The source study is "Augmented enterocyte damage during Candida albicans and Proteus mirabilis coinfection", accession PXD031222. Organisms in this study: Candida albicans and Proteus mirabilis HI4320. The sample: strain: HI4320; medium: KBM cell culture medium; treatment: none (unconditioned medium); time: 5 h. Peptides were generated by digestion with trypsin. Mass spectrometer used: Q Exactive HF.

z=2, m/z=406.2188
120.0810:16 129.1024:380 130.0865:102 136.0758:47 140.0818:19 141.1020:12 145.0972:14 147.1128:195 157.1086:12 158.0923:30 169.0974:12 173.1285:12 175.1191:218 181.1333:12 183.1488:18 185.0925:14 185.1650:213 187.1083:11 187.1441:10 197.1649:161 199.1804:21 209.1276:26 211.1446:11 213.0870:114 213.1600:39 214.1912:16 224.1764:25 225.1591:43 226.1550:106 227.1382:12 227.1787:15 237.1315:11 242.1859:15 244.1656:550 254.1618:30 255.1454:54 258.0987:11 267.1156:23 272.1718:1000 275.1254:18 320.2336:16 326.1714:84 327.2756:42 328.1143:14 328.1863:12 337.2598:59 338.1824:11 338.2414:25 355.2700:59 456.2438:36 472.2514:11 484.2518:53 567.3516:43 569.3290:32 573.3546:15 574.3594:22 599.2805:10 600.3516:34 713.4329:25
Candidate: IVDPDPR
Estimated probability: 95%
PTMs: none
Monoisotopic mass: 810.4236 Da
Precursor mass error: -0.6 ppm
Intensity explained: 40%
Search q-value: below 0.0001
From protein: Transcription elongation factor GreB (greB, B4EZJ2)
Residues: 75-81
Neutral mass: 810.423 Da
Order not fixed by the main ion series: I1-V2, P4-D5
Ions assigned: 175.12: y1 | 272.17: y2 | 484.25: y4 | 599.28: y5 | 213.16: b2 | 328.19: b3 | 157.11: y1-H2O | 158.09: y1-NH3 | 254.16: y2-H2O | 255.15: y2-NH3 | 185.17: a2 | 328.11: int. DPD
Another precursor seems to contribute: KILPDPK (2+), giving 147.11: y1 | 242.19: b2 | 244.17: y2 | 355.27: b3 | 456.24: y4 | 567.35: b5 | 569.33: y5